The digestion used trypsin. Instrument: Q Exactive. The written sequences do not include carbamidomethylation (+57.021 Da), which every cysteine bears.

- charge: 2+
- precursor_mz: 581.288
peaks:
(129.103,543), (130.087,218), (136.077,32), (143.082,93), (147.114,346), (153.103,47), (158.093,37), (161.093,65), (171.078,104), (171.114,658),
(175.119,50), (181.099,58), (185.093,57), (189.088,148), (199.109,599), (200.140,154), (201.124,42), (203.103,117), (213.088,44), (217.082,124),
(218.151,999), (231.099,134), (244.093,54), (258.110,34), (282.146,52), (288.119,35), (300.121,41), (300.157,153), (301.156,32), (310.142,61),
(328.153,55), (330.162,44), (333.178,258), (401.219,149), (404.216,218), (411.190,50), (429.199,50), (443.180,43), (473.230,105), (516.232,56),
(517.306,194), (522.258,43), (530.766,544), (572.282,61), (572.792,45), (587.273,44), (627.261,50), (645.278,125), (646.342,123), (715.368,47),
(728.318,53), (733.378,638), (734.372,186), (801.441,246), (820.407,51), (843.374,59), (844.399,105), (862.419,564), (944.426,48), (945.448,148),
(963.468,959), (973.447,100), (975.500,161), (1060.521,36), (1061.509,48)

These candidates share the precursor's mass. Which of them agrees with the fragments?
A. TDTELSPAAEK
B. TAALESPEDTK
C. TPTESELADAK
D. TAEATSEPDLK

The answer is TPTESELADAK, option C.

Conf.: near certain
Annotation:
147.114 → y1
218.151 → y2
333.178 → y3
404.216 → y4
517.306 → y5
646.342 → y6
733.378 → y7
862.419 → y8
963.468 → y9
1060.521 → y10
530.766 → y10++
199.109 → b2
300.157 → b3
429.199 → b4
516.232 → b5
645.278 → b6
944.426 → b9
129.103 → y1-H2O
130.087 → y1-NH3
200.140 → y2-H2O
201.124 → y2-NH3
715.368 → y7-H2O
945.448 → y9-H2O
473.230 → y9-H2O++
181.099 → b2-H2O
282.146 → b3-H2O
411.190 → b4-H2O
627.261 → b6-H2O
171.114 → a2
572.282 → precursor-H2O++
189.088 → internal ES-CO
203.103 → internal TE-CO
213.088 → internal TE-H2O
217.082 → internal ES
231.099 → internal TE
258.110 → internal ADA
310.142 → internal PTE-H2O
328.153 → internal PTE